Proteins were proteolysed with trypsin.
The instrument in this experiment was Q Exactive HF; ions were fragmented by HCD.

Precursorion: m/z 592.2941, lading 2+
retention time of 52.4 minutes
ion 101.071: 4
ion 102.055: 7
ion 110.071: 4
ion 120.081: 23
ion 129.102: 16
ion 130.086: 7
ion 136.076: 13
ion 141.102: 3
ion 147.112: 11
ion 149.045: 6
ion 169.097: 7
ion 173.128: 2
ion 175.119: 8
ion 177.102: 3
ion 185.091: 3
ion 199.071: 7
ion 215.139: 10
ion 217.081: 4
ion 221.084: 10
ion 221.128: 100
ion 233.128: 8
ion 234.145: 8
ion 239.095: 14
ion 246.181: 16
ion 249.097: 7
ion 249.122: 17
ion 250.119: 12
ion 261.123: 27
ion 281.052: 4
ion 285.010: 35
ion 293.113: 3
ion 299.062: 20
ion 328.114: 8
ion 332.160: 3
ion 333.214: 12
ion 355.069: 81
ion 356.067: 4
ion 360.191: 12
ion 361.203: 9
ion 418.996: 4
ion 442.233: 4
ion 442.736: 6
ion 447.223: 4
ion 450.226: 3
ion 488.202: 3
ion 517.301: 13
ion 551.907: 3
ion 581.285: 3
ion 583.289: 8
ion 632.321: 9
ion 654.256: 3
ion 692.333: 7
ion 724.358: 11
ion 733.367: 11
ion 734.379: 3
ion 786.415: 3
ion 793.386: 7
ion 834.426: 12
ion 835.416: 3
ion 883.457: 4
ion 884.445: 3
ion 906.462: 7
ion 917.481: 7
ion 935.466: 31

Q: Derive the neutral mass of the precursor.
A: Computed: 1182.574 Da. Method: (m/z − 1.00728) × 2.

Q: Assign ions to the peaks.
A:
120.081 → imm. F
129.102 → y1-H2O
130.086 → y1-NH3
147.112 → y1
221.128 → a2
246.181 → y2
249.122 → b2
332.160 → b3-H2O
361.203 → y3
517.301 → y5
583.289 → p-H2O++
632.321 → y6
733.367 → y7
834.426 → y8
935.466 → y9

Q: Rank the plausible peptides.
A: TFTTTN(deam)GVDVK (very high, 99%)

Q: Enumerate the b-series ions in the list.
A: b2.